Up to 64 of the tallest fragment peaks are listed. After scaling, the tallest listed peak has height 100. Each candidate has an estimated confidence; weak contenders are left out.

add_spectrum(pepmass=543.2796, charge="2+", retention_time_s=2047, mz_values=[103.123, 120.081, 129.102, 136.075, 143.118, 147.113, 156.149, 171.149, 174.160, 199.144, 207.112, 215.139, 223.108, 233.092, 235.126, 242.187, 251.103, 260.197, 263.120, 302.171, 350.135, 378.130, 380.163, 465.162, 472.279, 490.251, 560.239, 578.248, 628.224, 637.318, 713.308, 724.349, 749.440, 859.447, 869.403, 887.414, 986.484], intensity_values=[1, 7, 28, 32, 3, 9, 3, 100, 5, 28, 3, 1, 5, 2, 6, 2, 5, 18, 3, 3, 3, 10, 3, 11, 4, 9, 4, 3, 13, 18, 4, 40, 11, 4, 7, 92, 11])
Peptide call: VVYSFDDLK - 0.99
Chemical formula: C51H76N10O16; Monoisotopic mass: 1084.5441 Da; Precursor error: +0.5 ppm; Precursor neutral mass: 1084.545 Da
Ions assigned: a2 (171.149) | y7 (887.414) | y6 (724.349) | immonium Y (136.075) | b2 (199.144) | y1-H2O (129.102) | y2 (260.197) | y5 (637.318) | y8 (986.484) | int(SFDD) (465.162) | int(FDD) (378.130) | y1 (147.113) | y4 (490.251) | y7-H2O (869.403) | immonium F (120.081) | int(YS) (251.103) | int(YS-CO) (223.108) | int(SFD) (350.135) | int(YS-H2O) (233.092) | y2-H2O (242.187)

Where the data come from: The enzyme used for digestion was trypsin.